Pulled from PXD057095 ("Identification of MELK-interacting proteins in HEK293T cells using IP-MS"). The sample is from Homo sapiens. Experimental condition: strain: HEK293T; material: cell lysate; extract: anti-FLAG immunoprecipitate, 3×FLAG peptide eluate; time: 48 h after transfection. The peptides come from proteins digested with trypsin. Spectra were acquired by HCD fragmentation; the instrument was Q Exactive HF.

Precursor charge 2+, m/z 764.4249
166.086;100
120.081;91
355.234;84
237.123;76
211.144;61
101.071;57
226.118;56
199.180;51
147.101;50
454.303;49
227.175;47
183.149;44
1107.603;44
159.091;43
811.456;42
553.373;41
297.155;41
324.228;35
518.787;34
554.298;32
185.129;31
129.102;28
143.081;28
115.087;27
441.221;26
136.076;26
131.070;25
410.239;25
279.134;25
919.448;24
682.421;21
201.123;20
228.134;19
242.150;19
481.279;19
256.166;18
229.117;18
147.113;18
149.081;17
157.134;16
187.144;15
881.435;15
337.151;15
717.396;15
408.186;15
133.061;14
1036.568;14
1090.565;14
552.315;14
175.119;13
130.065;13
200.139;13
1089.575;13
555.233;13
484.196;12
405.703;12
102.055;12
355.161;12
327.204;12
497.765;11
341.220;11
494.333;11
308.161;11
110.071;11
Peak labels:
* 166.09 = y1
* 237.12 = y2
* 308.16 = y3
* 717.40 = y7
* 227.18 = b2
* 355.23 = b3
* 454.30 = b4
* 553.37 = b5
* 811.46 = b7
* 1036.57 = b9
* 1107.60 = b10
* 199.18 = a2
* 256.17 = int(ALA)
* 297.16 = int(PQA)
* 327.20 = int(QVV)
* 337.15 = int(EPQ-H2O)
* 341.22 = int(LQV)
* 355.16 = int(EPQ)
* 410.24 = int(PQAL)
* 481.28 = int(PQALA)
* 552.32 = int(PQALAA)
* 101.07 = immonium Q
* 102.06 = immonium E
* 120.08 = immonium F
Possible peptides:
* LLQVVEEPQALAAF | 0.99
PTMs: none; Elemental formula: C71H114N16O21; Theoretical neutral mass: 1526.8344 Da; Explained intensity: 49%; Cleavages seen: 10 of 13; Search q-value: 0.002; Protein: Glutamate-rich WD repeat-containing protein 1 (GRWD1, Q9BQ67); Residues: 183-196; Peptide ends: one end was not made by the enzyme; Stretches of unproven order: P8-Q9